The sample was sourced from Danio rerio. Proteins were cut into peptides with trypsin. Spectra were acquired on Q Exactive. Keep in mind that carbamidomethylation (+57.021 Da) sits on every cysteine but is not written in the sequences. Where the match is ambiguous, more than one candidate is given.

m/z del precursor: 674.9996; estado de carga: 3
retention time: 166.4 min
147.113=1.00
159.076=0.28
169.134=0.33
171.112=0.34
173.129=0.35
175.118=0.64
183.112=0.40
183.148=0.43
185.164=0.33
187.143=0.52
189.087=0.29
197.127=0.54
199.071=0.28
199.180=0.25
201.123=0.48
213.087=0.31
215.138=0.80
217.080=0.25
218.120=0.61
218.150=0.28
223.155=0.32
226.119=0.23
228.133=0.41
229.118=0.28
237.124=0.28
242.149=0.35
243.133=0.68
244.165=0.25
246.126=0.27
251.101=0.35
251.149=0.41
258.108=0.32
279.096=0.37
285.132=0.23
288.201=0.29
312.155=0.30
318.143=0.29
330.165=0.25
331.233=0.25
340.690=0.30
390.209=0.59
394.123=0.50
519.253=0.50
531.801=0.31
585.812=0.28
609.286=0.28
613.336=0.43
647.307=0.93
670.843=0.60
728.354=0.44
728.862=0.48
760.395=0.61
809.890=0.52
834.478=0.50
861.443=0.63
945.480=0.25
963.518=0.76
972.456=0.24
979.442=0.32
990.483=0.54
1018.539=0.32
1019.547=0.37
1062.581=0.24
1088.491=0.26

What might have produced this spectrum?
ESLESVSTSLETLQEGTGR
Match probability: 0.99

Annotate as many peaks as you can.
m/z 175.118: y1 +R
m/z 390.209: y4 +GTG
m/z 519.253: y5 +E
m/z 647.307: y6 +Q
m/z 760.395: y7 +L
m/z 861.443: y8 +T
m/z 990.483: y9 +E
m/z 217.080: b2 +ES
m/z 330.165: b3 +L
m/z 199.071: b2-H2O
m/z 312.155: b3-H2O
m/z 189.087: a2

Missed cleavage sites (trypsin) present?
Missed cleavages: none.

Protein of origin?
Prominin 1 b isoform X1 (prom1b, A0AC58H1V2), residues 290 to 308.

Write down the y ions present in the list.
y1, y4, y5, y6, y7, y8 and y9.